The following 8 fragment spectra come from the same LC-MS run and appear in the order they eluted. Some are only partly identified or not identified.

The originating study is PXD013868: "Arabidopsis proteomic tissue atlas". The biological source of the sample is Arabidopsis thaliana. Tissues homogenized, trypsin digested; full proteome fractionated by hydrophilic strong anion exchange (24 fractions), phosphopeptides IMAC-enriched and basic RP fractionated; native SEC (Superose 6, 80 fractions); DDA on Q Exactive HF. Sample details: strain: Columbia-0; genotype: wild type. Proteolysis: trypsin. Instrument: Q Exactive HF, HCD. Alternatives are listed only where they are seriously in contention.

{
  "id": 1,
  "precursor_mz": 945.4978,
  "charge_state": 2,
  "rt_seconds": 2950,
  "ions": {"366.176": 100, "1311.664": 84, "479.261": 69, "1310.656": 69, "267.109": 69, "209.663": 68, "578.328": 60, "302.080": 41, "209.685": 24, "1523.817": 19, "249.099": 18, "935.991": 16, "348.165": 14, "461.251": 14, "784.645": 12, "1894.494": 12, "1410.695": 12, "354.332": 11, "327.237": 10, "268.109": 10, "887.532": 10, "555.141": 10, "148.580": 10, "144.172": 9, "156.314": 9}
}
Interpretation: EHVLVPEHQVLTTEEK as its M+2 isotope
Confidence: probable
Modified residues: none
Calculated monoisotopic mass: 1886.9738 Da
Share of listed intensity explained: 64%
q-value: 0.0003
Order not shown by the fragments: E1-H2, P6-K16
Matched peaks: {"b2-H2O": 249.10, "b2": 267.11, "b3-H2O": 348.17, "b3": 366.18, "b4-H2O": 461.25, "b4": 479.26, "b5": 578.33, "y11": 1310.66, "y11 isotope": 1311.66}

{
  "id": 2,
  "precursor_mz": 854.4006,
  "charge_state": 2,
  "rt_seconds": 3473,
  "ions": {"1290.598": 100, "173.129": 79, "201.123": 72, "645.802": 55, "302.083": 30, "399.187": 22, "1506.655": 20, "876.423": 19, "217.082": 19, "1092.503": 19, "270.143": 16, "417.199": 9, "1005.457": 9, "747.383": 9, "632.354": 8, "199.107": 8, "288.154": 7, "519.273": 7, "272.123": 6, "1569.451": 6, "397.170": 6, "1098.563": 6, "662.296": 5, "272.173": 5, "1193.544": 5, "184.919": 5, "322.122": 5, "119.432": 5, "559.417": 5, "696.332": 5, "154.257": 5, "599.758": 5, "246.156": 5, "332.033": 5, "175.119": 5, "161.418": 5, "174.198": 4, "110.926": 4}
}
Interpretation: TVSEPTSEEDIC[Carbamidomethyl]LAR as its M+1 isotope
Confidence: confident
Modified residues: carbamidomethylation on C12
Calculated monoisotopic mass: 1705.7829 Da
Share of listed intensity explained: 78%
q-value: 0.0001
Order not shown by the fragments: T1-V2, C12-L13
Matched peaks: {"a2": 173.13, "y1": 175.12, "int(PT)": 199.11, "b2": 201.12, "int(SE)": 217.08, "y2": 246.16, "b3-H2O": 270.14, "b3": 288.15, "b4-H2O": 399.19, "b4": 417.20, "y4": 519.27, "y5": 632.35, "y11++": 645.80, "y6": 747.38, "y7": 876.42, "y8": 1005.46, "y9": 1092.50, "y10": 1193.54, "y11": 1290.60}

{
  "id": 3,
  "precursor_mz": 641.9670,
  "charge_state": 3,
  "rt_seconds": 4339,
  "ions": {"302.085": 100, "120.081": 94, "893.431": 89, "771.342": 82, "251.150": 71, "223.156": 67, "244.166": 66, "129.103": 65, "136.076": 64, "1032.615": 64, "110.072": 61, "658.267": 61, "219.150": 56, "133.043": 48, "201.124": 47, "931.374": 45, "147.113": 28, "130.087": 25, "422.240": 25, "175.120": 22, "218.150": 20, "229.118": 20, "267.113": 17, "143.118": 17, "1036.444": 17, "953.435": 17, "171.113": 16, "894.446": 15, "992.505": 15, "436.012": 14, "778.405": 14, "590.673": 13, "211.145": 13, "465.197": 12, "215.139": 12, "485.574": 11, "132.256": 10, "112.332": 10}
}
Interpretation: KSDDPDLC[Carbamidomethyl]VDNELGFAK as its M+1 isotope
Confidence: confident
Modified residues: carbamidomethylation on C8
Calculated monoisotopic mass: 1921.8728 Da
Share of listed intensity explained: 46%
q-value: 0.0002
Order not shown by the fragments: K1-D6, N11-L13, G14-F15
Matched peaks: {"imm(F)": 120.08, "y1-H2O": 129.10, "y1-NH3": 130.09, "imm(C(cam))": 133.04, "y1": 147.11, "y2-NH3": 201.12, "y2": 218.15, "y4": 422.24, "b6": 658.27, "b7": 771.34, "y7": 778.41, "y8": 893.43, "b8": 931.37, "y9": 992.51}

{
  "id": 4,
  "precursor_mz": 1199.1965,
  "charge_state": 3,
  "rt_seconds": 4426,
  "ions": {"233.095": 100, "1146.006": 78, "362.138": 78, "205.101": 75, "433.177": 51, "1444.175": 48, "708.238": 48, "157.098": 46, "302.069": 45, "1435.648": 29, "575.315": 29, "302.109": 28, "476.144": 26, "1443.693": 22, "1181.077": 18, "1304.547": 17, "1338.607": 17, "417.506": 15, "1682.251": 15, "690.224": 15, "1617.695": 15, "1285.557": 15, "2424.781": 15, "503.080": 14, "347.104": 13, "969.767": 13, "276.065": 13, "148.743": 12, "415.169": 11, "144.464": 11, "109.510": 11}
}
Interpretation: TMEAC[Carbamidomethyl]DPLGNTLPTSTESGPVEC[Carbamidomethyl]VENNDGNKEK as its M+2 isotope
Confidence: possible
Matched peaks: {"a2": 205.10, "b2": 233.10, "int(C[Carbamidomethyl]D)": 276.07, "int(AC[Carbamidomethyl]D)": 347.10, "b3": 362.14, "b4-H2O": 415.17, "b4": 433.18, "int(EAC[Carbamidomethyl]D)": 476.14, "y5": 575.32, "b6-H2O": 690.22, "b6": 708.24, "y21++": 1146.01, "b12-H2O": 1285.56, "y25++": 1338.61}

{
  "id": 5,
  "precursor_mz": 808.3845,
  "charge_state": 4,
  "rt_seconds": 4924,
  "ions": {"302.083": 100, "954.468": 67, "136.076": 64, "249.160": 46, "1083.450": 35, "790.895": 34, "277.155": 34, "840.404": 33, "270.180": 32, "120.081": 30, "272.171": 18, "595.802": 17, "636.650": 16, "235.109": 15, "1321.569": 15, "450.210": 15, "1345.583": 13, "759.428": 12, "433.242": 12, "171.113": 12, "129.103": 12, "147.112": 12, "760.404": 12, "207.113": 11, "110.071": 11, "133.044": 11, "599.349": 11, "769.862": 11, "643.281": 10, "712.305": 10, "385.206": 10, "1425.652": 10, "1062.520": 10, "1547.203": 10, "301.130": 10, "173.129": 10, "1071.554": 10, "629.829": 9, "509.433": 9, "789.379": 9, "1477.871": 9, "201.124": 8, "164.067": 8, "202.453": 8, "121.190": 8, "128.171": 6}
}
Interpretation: IYEAHVGM[Oxidation]SSTEPMVNTYANFRDDVLPR as its M+2 isotope
Confidence: possible
Matched peaks: {"imm(H)": 110.07, "imm(F)": 120.08, "imm(Y)": 136.08, "int(YA-CO)": 207.11, "int(YA)": 235.11, "a2": 249.16, "y2": 272.17, "b2": 277.16, "b8-H2O++": 450.21, "y5": 599.35, "y16+++": 636.65, "y13++": 790.90, "y16++": 954.47, "b12": 1321.57}

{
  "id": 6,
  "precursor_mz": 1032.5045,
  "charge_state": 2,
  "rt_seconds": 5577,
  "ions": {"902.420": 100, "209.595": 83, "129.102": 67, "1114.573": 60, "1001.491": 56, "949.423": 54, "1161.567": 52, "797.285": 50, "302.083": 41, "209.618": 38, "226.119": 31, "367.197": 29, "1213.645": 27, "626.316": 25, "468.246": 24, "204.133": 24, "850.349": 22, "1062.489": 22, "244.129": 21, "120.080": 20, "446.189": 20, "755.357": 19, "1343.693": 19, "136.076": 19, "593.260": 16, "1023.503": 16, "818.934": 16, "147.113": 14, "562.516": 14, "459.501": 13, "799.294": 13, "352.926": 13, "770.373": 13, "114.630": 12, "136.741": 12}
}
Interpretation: DKSDFQEVLVFESATYGK as its M+1 isotope
Confidence: confident
Modified residues: none
Calculated monoisotopic mass: 2061.9895 Da
Share of listed intensity explained: 67%
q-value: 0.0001
Order not shown by the fragments: D1-K2, S3-D4, Q6-E7, S13-A14
Matched peaks: {"imm(F)": 120.08, "y1-H2O": 129.10, "imm(Y)": 136.08, "y1": 147.11, "y2": 204.13, "b2-H2O": 226.12, "b2": 244.13, "y3": 367.20, "b4": 446.19, "y4": 468.25, "b5": 593.26, "y6": 626.32, "y7": 755.36, "b7": 850.35, "y8": 902.42, "b8": 949.42, "y9": 1001.49, "precursor-NH3++": 1023.50, "y10": 1114.57, "b10": 1161.57, "y11": 1213.65}

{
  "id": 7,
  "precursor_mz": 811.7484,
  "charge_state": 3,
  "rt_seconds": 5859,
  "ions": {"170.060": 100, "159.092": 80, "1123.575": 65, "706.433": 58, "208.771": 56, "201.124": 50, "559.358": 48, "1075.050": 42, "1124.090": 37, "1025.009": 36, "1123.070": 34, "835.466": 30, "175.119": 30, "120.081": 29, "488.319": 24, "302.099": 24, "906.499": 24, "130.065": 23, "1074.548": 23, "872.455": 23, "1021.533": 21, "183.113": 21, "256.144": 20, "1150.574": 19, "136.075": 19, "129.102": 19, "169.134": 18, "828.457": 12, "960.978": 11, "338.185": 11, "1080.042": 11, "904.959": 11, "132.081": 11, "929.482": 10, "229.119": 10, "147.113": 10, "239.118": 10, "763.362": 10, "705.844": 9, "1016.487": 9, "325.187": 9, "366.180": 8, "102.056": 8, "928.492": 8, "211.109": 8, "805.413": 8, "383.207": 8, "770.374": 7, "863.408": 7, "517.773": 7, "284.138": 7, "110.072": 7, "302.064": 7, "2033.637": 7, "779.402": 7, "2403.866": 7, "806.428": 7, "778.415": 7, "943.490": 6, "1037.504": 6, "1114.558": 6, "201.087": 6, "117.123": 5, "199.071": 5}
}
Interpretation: WPVQLREPSTSEDAEFASILR as its M+2 isotope
Confidence: confident
Modified residues: none
Calculated monoisotopic mass: 2430.2179 Da
Share of listed intensity explained: 59%
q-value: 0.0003
Order not shown by the fragments: L5-S11, S18-L20
Matched peaks: {"imm(E)": 102.06, "imm(F)": 120.08, "imm(W)": 159.09, "y1": 175.12, "int(SI-H2O)": 183.11, "int(AE)": 201.09, "int(SI)": 201.12, "a2": 256.14, "b2": 284.14, "int(PVQ)": 325.19, "b3": 383.21, "y4": 488.32, "y5": 559.36, "b12++": 705.84, "y6": 706.43, "b13++": 763.36, "precursor-NH3+++": 805.41, "y7": 835.47, "b15++": 863.41, "y8": 906.50, "y17++": 960.98, "y18-NH3++": 1016.49, "y9": 1021.53, "y18++": 1025.01, "y19++": 1074.55, "y19++ isotope": 1075.05, "y20-NH3++": 1114.56, "y20++": 1123.07, "y20++ isotope": 1123.58, "y10": 1150.57}

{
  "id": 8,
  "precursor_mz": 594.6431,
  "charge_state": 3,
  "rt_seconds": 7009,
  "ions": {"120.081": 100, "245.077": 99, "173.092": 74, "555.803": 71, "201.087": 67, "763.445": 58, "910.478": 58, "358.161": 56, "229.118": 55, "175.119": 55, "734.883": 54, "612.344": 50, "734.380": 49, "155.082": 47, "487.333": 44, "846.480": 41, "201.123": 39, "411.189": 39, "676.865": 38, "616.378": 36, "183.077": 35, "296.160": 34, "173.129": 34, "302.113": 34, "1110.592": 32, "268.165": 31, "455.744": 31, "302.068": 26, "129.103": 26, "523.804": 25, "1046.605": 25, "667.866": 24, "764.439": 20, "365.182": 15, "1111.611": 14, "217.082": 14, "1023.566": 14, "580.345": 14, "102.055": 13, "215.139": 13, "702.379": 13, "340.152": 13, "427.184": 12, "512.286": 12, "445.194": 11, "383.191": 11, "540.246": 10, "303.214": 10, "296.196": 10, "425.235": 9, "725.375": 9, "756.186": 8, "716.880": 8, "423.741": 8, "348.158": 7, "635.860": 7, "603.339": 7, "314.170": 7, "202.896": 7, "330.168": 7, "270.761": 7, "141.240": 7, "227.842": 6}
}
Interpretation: EALDELSIM[Oxidation]FEALKR as its M+1 isotope
Confidence: confident
Modified residues: oxidation on M9
Calculated monoisotopic mass: 1779.9077 Da
Share of listed intensity explained: 81%
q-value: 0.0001
Order not shown by the fragments: E1-A2, A12-L13
Matched peaks: {"a1": 102.06, "imm(F)": 120.08, "a2": 173.09, "int(LS-CO)": 173.13, "y1": 175.12, "b2-H2O": 183.08, "b2": 201.09, "int(LS)": 201.12, "int(DE-CO)": 217.08, "int(LD)": 229.12, "int(DE)": 245.08, "b3-H2O": 296.16, "y2": 303.21, "b3": 314.17, "int(ELS)": 330.17, "int(LDE-H2O)": 340.15, "int(SIM[Oxidation])": 348.16, "int(LDE)": 358.16, "b4-H2O": 411.19, "int(DELS)": 445.19, "y7++": 455.74, "y4": 487.33, "y8++": 512.29, "y9-CH4SO++": 523.80, "y9++": 555.80, "y10-CH4SO++": 580.35, "y10-H2O++": 603.34, "y10++": 612.34, "y5": 616.38, "y11-H2O++": 667.87, "y11++": 676.87, "y12-CH4SO++": 702.38, "y12-H2O++": 725.38, "y12++": 734.38, "y12++ isotope": 734.88, "y6": 763.45, "y7-CH4SO": 846.48, "y7": 910.48, "y8": 1023.57, "y9-CH4SO": 1046.61, "y9": 1110.59}